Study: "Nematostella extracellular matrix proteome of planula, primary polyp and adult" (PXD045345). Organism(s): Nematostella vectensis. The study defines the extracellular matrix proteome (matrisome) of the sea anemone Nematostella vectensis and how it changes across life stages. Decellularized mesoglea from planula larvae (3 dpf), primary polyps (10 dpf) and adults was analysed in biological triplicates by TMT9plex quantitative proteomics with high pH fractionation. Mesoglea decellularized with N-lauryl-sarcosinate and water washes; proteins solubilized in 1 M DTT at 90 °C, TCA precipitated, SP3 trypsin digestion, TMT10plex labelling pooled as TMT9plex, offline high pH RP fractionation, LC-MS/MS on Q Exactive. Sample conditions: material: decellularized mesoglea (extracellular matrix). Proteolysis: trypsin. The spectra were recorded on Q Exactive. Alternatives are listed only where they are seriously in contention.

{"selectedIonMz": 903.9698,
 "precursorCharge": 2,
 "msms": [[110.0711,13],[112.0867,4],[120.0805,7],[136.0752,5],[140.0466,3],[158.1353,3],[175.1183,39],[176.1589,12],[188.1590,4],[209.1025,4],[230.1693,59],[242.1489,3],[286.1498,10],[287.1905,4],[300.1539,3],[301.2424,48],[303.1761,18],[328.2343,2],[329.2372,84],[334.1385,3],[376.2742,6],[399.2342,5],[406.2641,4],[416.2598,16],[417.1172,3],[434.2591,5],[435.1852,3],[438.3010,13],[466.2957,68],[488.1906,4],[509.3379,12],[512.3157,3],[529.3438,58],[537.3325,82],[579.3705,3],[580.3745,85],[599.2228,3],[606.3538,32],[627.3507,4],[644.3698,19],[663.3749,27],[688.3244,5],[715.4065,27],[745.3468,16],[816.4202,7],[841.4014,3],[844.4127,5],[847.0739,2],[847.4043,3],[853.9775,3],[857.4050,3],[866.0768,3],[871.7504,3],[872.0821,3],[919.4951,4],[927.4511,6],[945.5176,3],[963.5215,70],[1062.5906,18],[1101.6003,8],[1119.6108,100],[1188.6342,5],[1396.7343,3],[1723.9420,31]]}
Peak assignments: 110.0711 = immonium H | 112.0867 = immonium R-NH3 | 120.0805 = immonium F | 175.1183 = y1 | 209.1025 = internal-HA | 230.1693 = whole tag | 242.1489 = internal-LQ | 286.1498 = y2-NH3 | 300.1539 = internal-ADL | 301.2424 = a1 | 303.1761 = y2 | 329.2372 = b1 | 334.1385 = internal-FAD | 399.2342 = y3-NH3 | 416.2598 = y3 | 417.1172 = internal-HAC[Trioxidation]G | 435.1852 = internal-TFAD | 438.3010 = a2 | 466.2957 = b2 | 509.3379 = a3 | 512.3157 = y4-NH3 | 529.3438 = y4 | 537.3325 = b3 | 644.3698 = y5 | 688.3244 = b4 | 715.4065 = y6 | 745.3468 = b5 | 816.4202 = a6 | 844.4127 = b6 | 927.4511 = b7-H2O | 945.5176 = y8-H2O | 963.5215 = y8 | 1062.5906 = y9 | 1101.6003 = y10-H2O | 1119.6108 = y10
Putative IDs:
1) [TMT6plex]-VHAC[Trioxidation]GVTFADLLQR [0.90]
Mods: a TMT 6/10/11-plex tag on the N-terminus and trioxidation on C4 | Error: -2.6 ppm | Share of listed intensity explained: 76% | Organism: Nematostella vectensis | Observed mass: 1805.925 Da | Residues whose order the peaks leave open: T7-F8